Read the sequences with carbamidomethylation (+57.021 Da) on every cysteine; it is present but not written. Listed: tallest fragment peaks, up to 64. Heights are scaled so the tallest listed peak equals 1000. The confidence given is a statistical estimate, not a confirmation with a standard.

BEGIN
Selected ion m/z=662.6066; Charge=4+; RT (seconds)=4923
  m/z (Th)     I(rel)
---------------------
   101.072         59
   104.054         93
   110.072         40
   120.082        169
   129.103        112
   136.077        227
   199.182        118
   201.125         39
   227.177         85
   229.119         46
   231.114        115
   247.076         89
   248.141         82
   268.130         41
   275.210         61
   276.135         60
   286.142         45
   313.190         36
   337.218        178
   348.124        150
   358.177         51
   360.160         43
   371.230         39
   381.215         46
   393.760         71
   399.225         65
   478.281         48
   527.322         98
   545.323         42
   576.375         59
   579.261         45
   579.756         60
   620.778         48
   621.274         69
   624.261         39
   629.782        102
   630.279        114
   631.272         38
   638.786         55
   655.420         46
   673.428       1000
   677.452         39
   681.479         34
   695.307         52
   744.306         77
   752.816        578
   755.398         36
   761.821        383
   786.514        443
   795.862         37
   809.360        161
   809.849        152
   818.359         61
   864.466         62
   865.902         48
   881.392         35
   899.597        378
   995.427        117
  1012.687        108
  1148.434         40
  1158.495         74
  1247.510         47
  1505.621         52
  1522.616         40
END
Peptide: QFVEAHADNYTMDLLILPTSLKK, fairly high
Elemental formula: C120H191N29O36S | Calculated monoisotopic mass: 2646.3727 Da | Source protein: NEDD4-binding protein 1 (N4BP1, O75113) | Protein positions: 162-184 | Species: Homo sapiens
Peak labels: 673.428 = y6, 752.816 = b13-H2O(2+), 786.514 = y7, 761.821 = b13(2+), 899.597 = y8, 136.077 = imm. Y, 337.218 = y6(2+), 120.082 = imm. F, 809.360 = b14-H2O(2+), 809.849 = b14-NH3(2+), 348.124 = internal TMD, 199.182 = internal LL-CO, 995.427 = b9-NH3, 630.279 = b11-NH3(2+), 129.103 = y1-H2O, 1012.687 = y9, 629.782 = b11-H2O(2+), 527.322 = internal PTSLK, 104.054 = imm. M, 247.076 = internal MD, 227.177 = internal LL, 248.141 = a2, 1158.495 = b10-NH3, 393.760 = y7(2+), 399.225 = internal LPTS, 818.359 = b14(2+), 275.210 = y2, 276.135 = b2, 576.375 = y5, 101.072 = a1, 638.786 = b11(2+), 1505.621 = b13-NH3, 358.177 = b3-NH3, 865.902 = b15-H2O(2+), 229.119 = internal VE, 655.420 = y6-H2O, 579.261 = b10-H2O(2+), 286.142 = internal PTS, 360.160 = internal MDL, 268.130 = internal PTS-H2O, 110.072 = imm. H, 201.125 = internal SL, 881.392 = b8-NH3

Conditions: The origin of the sample is Homo sapiens. enzyme=trypsin. Fragmentation method: HCD.